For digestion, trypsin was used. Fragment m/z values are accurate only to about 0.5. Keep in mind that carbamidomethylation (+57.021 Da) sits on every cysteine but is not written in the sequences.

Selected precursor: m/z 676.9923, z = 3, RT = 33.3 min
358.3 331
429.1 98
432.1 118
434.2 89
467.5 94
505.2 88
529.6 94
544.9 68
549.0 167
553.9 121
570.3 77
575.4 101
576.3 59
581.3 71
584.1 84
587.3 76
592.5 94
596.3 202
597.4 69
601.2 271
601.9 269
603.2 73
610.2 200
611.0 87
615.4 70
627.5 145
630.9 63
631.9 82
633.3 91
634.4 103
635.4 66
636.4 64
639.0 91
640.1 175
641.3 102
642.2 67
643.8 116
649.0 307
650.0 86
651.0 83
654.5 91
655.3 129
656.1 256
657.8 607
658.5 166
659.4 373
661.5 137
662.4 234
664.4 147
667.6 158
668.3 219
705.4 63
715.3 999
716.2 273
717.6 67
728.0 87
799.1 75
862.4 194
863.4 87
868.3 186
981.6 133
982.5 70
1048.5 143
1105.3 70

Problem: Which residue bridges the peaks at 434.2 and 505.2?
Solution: Difference 71.0, in line with alanine (A) (residue mass 71.0).

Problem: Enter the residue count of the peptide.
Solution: It has 18 residues.

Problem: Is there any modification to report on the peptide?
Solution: Yes, record oxidation on M11.

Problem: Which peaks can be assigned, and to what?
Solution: 434.2 y4; 505.2 y5 +A; 715.3 y7 +PI; 358.3 y7^2; 862.4 y8 +M[+15.9949]; 467.5 y9^2 +A; 1048.5 y10 +D; 581.3 y11^2 +I; 705.4 b6; 868.3 b7 +Y; 981.6 b8 +I; 549.0 b9^2 +D; 584.1 b10^2 +A; 657.8 b11^2 +M[+15.9949]; 575.4 b10-18^2; 649.0 b11-18^2; 716.2 y7 13C; 863.4 y8 13C; 982.5 b8 13C

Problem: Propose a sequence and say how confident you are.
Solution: MNKTTEYIDAM[+15.9949]PIAASEK
Reliability: 0.99

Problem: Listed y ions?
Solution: y4, y5, y7, y8, y9, y10 and y11.

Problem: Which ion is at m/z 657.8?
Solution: Identity of m/z 657.8: b11^2 - the first 11 residues (MNKTTEYIDAM), charge 2+.

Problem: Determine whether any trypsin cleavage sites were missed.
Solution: 1, namely after K3.